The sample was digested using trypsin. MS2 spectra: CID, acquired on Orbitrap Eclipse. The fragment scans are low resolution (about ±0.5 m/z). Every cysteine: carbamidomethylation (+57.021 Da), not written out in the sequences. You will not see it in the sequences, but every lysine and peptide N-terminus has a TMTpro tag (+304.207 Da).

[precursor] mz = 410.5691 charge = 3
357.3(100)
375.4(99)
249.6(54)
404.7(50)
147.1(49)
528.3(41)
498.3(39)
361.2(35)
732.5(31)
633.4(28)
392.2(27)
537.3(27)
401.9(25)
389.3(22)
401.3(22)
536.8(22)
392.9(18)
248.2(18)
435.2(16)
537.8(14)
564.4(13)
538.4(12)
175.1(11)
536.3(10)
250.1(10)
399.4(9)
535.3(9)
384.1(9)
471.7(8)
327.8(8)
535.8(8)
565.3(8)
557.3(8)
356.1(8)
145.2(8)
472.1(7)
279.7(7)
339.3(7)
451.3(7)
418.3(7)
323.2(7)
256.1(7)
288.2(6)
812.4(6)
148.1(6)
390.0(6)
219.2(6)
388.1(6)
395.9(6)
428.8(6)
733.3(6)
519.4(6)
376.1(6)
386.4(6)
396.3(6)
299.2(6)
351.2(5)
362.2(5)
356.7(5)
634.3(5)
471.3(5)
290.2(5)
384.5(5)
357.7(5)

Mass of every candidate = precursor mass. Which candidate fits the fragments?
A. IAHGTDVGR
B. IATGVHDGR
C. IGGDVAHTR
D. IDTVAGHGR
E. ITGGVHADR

It's E: ITGGVHADR.

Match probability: 0.99
Fragment ions: 175.1 [y1] | 249.6 [y4^2] | 290.2 [y2] | 299.2 [y5^2] | 327.8 [y6^2] | 356.1 [y7^2] | 361.2 [y3] | 362.2 [y3 iso1] | 404.7 [p-18^3] | 418.3 [b1] | 435.2 [b6^2] | 498.3 [y4] | 519.4 [b2] | 528.3 [b8^2] | 633.4 [b4] | 634.3 [b4 iso1] | 732.5 [b5] | 812.4 [y8]